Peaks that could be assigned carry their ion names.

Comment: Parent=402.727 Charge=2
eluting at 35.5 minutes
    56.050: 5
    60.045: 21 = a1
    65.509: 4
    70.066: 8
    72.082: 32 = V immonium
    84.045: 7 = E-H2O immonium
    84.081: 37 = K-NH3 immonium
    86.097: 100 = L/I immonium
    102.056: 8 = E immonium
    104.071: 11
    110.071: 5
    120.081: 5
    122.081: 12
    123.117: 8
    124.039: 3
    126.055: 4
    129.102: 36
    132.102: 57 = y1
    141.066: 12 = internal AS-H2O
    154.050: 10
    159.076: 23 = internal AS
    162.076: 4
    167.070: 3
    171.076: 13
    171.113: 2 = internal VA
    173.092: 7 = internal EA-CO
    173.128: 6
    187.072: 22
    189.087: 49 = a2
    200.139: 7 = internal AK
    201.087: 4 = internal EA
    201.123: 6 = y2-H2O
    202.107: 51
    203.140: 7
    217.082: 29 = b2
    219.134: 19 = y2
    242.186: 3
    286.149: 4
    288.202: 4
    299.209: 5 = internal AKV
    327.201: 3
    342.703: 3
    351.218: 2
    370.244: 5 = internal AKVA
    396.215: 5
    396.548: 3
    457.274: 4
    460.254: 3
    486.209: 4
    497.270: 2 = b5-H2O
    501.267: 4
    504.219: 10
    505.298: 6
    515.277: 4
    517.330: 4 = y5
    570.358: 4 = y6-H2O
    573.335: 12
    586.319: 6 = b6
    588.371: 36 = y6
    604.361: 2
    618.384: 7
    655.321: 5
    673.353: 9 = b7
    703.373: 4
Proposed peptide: SEAKVASL
How sure: near certain
Modified residues: none
Calculated mass: 803.4389 Da
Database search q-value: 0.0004
Source protein: Coiled-coil domain-containing protein 34 (CCDC34, Q96HJ3)
Protein positions: 103-110
Organism: Homo sapiens

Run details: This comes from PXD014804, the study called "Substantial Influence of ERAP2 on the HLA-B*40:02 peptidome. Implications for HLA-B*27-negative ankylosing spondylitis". The sample was taken from Homo sapiens. Sample conditions: strain: HMy2.C1R transfected with HLA-B*40:02; material: B lymphoblastoid cells; extract: HLA class I-bound peptides (W6/32 immunoaffinity, acid elution). No enzymatic digestion preceded the measurement of these peptides. Acquisition: HCD on Q Exactive.